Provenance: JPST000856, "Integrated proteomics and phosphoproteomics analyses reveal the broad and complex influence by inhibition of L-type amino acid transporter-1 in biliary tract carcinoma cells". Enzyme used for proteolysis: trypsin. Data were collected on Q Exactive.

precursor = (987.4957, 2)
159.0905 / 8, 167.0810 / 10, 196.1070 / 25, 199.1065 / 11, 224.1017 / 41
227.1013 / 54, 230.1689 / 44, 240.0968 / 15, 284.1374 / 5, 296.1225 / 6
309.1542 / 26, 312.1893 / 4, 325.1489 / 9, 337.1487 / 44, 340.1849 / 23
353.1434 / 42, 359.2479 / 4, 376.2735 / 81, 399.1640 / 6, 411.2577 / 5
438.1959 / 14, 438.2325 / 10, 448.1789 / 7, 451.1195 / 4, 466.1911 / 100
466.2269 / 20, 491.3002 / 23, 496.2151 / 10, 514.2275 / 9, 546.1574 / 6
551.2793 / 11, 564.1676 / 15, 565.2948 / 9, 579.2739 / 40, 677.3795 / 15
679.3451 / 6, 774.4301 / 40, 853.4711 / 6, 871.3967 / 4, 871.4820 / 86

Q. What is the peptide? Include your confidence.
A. (ac)-AGS(ph)PELVVLDPPWDK(tmt)
P(correct): 0.99

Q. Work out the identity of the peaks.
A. 159.0905 is immonium W; 199.1065 is int PE-CO; 227.1013 is int PE; 230.1689 is intact tag; 240.0968 is b3-H3PO4; 284.1374 is int PW; 337.1487 is b4-H3PO4; 340.1849 is int PEL; 359.2479 is y1-NH3; 376.2735 is y1; 399.1640 is int PWD; 451.1195 is int GS(ph)PE; 466.1911 is b5-H3PO4; 491.3002 is y2; 496.2151 is int DPPW; 546.1574 is b5-H2O; 564.1676 is b5; 579.2739 is b6-H3PO4; 677.3795 is y3; 774.4301 is y4; 853.4711 is y5-H2O; 871.4820 is y5

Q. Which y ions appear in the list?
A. y1, y2, y3, y4 and y5.

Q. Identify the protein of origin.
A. Kinetochore-associated protein NSL1 homolog (NSL1, Q96IY1), residues 2 to 16.

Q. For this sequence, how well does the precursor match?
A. The calculated value is m/z 987.4948, and the resulting error is +0.9 ppm.

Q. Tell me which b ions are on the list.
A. b5.